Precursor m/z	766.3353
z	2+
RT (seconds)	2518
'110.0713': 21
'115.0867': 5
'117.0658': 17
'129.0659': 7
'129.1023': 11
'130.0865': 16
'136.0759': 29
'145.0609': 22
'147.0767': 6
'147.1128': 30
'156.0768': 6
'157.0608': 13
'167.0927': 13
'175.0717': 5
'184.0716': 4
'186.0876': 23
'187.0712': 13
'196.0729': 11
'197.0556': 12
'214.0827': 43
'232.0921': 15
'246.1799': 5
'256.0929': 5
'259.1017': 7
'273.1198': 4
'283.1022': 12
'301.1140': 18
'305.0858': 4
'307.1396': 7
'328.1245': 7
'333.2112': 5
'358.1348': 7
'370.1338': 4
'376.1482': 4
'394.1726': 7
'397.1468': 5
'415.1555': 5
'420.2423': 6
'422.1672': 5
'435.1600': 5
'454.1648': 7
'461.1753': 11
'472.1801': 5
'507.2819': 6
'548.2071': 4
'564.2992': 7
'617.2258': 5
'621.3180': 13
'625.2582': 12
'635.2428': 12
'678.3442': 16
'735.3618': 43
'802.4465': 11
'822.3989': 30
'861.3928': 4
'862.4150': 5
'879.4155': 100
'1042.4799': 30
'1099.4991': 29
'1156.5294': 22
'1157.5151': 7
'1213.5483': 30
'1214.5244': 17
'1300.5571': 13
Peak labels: y1 +K (147.1128); y2 +V (246.1799); y3 +S (333.2112); y4 +S (420.2423); y5 +S (507.2819); y6 +G (564.2992); y7 +G (621.3180); y8 +G (678.3442); y9 +G (735.3618); y10 +S (822.3989); y11 +G (879.4155); y12 +Y (1042.4799); y13 +G (1099.4991); y14 +G (1156.5294); y15 +G (1213.5483); y16 +S (1300.5571); b2 +GS (145.0609); b3 +S (232.0921); b5 +SG (376.1482); y1-H2O (129.1023); y1-NH3 (130.0865); y11-H2O (861.3928); b3-H2O (214.0827); b4-H2O (301.1140); b5-H2O (358.1348); b6-H2O (415.1555); b7-H2O (472.1801); b8-H2O (635.2428); a2 (117.0658); SS-CO internal (147.0767); SS-H2O internal (157.0608); SS internal (175.0717); SGGG internal (259.1017); immonium Y (136.0759)
Proposed peptides:
#1 GSSSGGGYGSGGGGSSSVK (99%)
Modifications: none; Formula: C59H94N20O28; Calculated mass: 1530.6546 Da; Cleavages seen: 17 of 18; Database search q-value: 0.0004; Protein match: Keratin, type II cytoskeletal 2 epidermal (KRT2, P35908); Protein positions: 605-623; Cleavage: one end was not made by the enzyme; Residues the ladder does not order: G1-S2

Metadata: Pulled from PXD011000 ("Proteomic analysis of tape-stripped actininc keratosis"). The sample was obtained from Homo sapiens. Tape-stripped stratum corneum; RapiGest extraction with sonication and heating, TCEP reduction, iodoacetamide alkylation, trypsin digestion, Oasis HLB desalting; label-free LC-MS/MS on Q Exactive. Enzyme: trypsin. Data were collected with HCD fragmentation on Q Exactive.